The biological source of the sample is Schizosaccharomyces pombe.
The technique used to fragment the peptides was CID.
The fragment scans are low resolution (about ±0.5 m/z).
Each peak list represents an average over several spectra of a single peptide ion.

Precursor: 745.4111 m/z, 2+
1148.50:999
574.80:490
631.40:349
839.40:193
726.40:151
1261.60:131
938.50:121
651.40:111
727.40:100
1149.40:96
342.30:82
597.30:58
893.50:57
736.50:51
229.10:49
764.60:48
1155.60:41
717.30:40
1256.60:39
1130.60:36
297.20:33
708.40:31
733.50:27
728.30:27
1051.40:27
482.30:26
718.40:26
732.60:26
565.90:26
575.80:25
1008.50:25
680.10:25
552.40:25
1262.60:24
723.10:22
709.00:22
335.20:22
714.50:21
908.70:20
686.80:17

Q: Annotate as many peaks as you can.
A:
1148.50: y10
574.80: y10 2+
631.40: y11 2+
839.40: y7
726.40: y6
1261.60: y11
938.50: y8
651.40: b6
1149.40: y10 13C
342.30: b3
597.30: y5
893.50: b8
229.10: b2
764.60: b7
1155.60: b10
1256.60: b11
1130.60: y10-H2O
708.40: y6-H2O
482.30: y4
565.90: y10-H2O 2+
1008.50: b9
552.40: b5
1262.60: y11 13C
335.20: y3

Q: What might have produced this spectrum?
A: DILPIVIEDFTSK (99%)

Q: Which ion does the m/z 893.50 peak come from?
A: The ion at m/z 893.50 is b8, corresponding to the first 8 residues (DILPIVIE), charge 1+.

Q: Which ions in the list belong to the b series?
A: b2, b3, b5, b6, b7, b8, b9, b10 and b11.

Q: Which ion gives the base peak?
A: The peak at m/z 1148.50 comes from y10, that is, the last 10 residues (PIVIEDFTSK), charge 1+.